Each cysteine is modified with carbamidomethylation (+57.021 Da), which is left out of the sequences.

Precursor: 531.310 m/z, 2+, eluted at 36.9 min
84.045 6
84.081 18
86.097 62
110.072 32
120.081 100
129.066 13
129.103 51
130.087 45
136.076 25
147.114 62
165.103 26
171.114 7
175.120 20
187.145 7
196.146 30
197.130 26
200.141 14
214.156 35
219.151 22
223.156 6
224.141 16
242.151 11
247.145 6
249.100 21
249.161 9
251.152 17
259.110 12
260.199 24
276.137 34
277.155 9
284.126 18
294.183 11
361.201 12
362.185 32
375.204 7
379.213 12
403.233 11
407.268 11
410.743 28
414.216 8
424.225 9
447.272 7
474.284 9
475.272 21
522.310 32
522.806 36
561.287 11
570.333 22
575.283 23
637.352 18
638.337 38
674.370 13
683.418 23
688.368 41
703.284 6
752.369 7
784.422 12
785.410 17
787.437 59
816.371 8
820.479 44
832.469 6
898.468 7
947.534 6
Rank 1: QIHLYFLK
Match probability: 99%
Chemical formula: C53H80N12O11
Monoisotopic mass: 1060.6070 Da
Intensity explained: 66%
Bonds covered: 6 of 7
Order not shown by the fragments: Q1-I2
Interpreted peaks:
Imm-Q-NH3 84.045
Imm-K-NH3 84.081
Imm-L/I 86.097
Imm-H 110.072
Imm-F 120.081
y1-H2O 129.103
y1-NH3 130.087
Imm-Y 136.076
y1 147.114
a2 214.156
internal-IH-CO 223.156
b2-H2O 224.141
b2 242.151
internal-IH 251.152
y2 260.199
y4-NH3++ 277.155
b3-H2O 361.201
b3-NH3 362.185
b3 379.213
y3 407.268
y6++ 410.743
internal-HLY 414.216
internal-LYF 424.225
b4-H2O 474.284
b4-NH3 475.272
parent-H2O++ 522.310
parent-NH3++ 522.806
internal-HLYF 561.287
y4 570.333
b5-H2O 637.352
b5-NH3 638.337
y5 683.418
b6-H2O 784.422
b6-NH3 785.410
y6 820.479
Probable second peptide in the scan: FQVIGDIDR (2+), giving y1 175.120, b2 276.137, b3 375.204, y3 403.233, y5 575.283, y6 688.368, y7 787.437

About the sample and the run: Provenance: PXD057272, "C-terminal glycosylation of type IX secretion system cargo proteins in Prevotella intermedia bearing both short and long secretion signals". Species of origin: Prevotella intermedia ATCC 25611 = DSM 20706. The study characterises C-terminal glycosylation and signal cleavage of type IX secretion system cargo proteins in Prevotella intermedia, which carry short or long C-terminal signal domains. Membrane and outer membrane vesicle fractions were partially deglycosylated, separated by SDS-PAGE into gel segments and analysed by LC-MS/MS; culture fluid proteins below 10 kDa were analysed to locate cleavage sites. Experimental condition: strain: ATCC 25611; medium: brain-heart infusion and tryptic soy broth with hemin, vitamin K and cysteine; time: 24 h growth. Digestion enzyme: trypsin. Analysis was carried out on Orbitrap Fusion Lumos.